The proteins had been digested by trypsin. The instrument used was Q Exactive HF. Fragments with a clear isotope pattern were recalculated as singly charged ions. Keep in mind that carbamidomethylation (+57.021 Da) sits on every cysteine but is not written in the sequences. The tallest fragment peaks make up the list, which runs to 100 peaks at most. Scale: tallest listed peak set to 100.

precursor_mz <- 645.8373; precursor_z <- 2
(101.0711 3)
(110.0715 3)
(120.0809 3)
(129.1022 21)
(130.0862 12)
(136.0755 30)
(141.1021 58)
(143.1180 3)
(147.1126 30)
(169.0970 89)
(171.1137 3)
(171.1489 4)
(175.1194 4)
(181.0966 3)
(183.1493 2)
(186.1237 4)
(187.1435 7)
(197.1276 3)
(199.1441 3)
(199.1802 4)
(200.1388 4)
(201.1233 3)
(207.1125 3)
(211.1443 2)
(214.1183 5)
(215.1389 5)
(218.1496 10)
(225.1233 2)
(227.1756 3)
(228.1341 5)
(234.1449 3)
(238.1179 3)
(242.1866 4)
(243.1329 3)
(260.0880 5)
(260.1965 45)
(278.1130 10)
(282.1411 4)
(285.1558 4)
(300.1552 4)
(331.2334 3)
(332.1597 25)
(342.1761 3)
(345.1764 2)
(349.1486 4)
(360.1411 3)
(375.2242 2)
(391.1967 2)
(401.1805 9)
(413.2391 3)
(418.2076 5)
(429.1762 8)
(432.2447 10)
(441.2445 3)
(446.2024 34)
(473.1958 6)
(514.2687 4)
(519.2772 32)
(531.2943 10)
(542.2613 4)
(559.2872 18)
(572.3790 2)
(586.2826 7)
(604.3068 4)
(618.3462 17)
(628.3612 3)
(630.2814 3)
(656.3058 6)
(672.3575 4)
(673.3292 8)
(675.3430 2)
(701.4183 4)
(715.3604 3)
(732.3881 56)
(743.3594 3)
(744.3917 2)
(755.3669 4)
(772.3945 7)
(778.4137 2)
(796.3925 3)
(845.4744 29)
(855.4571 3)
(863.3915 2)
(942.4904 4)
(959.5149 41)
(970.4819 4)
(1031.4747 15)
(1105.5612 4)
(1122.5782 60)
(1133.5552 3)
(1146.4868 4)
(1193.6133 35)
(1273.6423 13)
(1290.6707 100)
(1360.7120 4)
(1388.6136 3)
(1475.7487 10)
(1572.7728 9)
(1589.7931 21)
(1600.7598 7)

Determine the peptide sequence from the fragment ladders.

The precursor has m/z 645.8373 and charge 2+, which gives a neutral mass of 1289.660 Da.

y ladder, read from the C-terminal end, beginning with water plus a proton (19.018):
y1 147.1126: +128.0948 = K
y2 260.1965: +113.0839 = L/I
y3 375.2242: +115.0277 = D
y4 432.2447: +57.0205 = G
y5 519.2772: +87.0325 = S
y6 618.3462: +99.0690 = V
y7 732.3881: +114.0419 = N
y8 845.4744: +113.0863 = L/I
y9 959.5149: +114.0405 = N
y10 1122.5782: +163.0633 = Y
y11 1193.6133: +71.0351 = A
Last y -> MH+ (whole peptide): 97.05 = P

For the b series, read from the N-terminus and start from a proton (1.007):
b2 169.0970: +168.0897 = a gap that could be A + P
b3 332.1597: +163.0627 = Y
b4 446.2024: +114.0427 = N
b5 559.2872: +113.0848 = L/I
b6 673.3292: +114.0420 = N
b7 772.3945: +99.0653 = V
b? 1031.4747: +259.0802 = a gap that could be C(+57.02) + V, or M + Q
Subtract the last b ion from the whole peptide (MH+, less water): 241.18 = a gap that could be K + L/I

The match is PAYNINVSGDIK (calculated mass 1289.662 Da). The mass differences alone cannot distinguish L from I.

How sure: 0.99
Fragment matches: 129.1022 = y1-H2O | 130.0862 = y1-NH3 | 136.0755 = imm Y | 141.1021 = a2 | 147.1126 = y1 | 169.0970 = b2 | 186.1237 = internal NV-CO | 200.1388 = internal NI-CO | 214.1183 = internal NV | 228.1341 = internal NI | 242.1866 = y2-H2O | 260.0880 = internal SGD | 260.1965 = y2 | 278.1130 = internal YN | 332.1597 = b3 | 342.1761 = internal NIN | 349.1486 = internal AYN | 375.2242 = y3 | 391.1967 = internal YNI | 418.2076 = a4 | 429.1762 = b4-NH3 | 432.2447 = y4 | 441.2445 = internal NINV | 446.2024 = b4 | 519.2772 = y5 | 531.2943 = a5 | 542.2613 = b5-NH3 | 559.2872 = b5 | 618.3462 = y6 | 656.3058 = b6-NH3 | 673.3292 = b6 | 715.3604 = y7-NH3 | 732.3881 = y7 | 755.3669 = b7-NH3 | 772.3945 = b7 | 845.4744 = y8 | 942.4904 = y9-NH3 | 959.5149 = y9 | 1031.4747 = b10 | 1105.5612 = y10-NH3 | 1122.5782 = y10 | 1193.6133 = y11 | 1290.6707 = precursor